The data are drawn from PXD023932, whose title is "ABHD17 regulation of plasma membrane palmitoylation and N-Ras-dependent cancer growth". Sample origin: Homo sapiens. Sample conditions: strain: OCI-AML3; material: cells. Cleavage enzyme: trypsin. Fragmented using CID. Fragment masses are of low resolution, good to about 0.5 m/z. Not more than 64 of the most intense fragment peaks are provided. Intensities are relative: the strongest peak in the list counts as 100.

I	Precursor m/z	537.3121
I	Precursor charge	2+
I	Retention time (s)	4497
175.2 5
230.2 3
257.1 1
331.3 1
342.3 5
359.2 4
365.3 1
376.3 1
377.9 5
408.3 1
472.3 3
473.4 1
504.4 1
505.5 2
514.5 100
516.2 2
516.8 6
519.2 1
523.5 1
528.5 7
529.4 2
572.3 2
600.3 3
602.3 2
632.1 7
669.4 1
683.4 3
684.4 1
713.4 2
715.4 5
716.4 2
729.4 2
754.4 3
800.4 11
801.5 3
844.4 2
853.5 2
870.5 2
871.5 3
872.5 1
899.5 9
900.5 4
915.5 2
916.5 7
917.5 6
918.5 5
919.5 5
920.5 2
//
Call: (tmt)-ELEQLGR
Est. probability: 0.70
Alternative assignments: something unlisted, probability 0.30
Fragment ions: 175.2 -> y1 | 359.2 -> b1 | 472.3 -> b2 | 528.5 -> precursor-H2O^2 | 715.4 -> y6 | 716.4 -> y6 13C | 729.4 -> b4 | 871.5 -> a6 | 899.5 -> b6 | 900.5 -> b6 13C